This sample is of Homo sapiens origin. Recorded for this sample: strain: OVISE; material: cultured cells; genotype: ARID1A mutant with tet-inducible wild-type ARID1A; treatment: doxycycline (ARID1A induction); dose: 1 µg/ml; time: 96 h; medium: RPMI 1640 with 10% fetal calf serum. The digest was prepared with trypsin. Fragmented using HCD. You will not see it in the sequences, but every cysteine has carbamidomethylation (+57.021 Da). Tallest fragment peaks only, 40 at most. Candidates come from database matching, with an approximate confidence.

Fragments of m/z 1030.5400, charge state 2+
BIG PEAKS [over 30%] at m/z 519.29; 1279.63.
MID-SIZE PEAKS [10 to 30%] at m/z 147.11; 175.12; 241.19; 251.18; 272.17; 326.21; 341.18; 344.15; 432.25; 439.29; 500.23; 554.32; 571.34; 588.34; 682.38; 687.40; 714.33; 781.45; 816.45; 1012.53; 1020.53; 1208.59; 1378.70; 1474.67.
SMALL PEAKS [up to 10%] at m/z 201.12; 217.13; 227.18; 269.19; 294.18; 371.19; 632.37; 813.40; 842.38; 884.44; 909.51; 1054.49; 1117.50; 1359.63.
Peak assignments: 147.11 y1+, 294.18 y2+, 519.29 y5+, 632.37 y6+, 1020.53 y10+, 1208.59 y12+, 1279.63 y13+, 1378.70 y14+, 269.19 b2+, 326.21 b3+, 439.29 b4+, 554.32 b5+, 682.38 b6+, 781.45 b7+, 909.51 b9+, 251.18 b2-H2O+, 241.19 a2+
Call: (+42.01)-IIGLDQVAGMSETALPGAFK
Probability correct: 0.99
PTMs: acetylation on the N-terminus; Explained intensity: 58%; Protein's organism: Homo sapiens; Order not shown by the fragments: I1-I2, S11-A14, P16-A18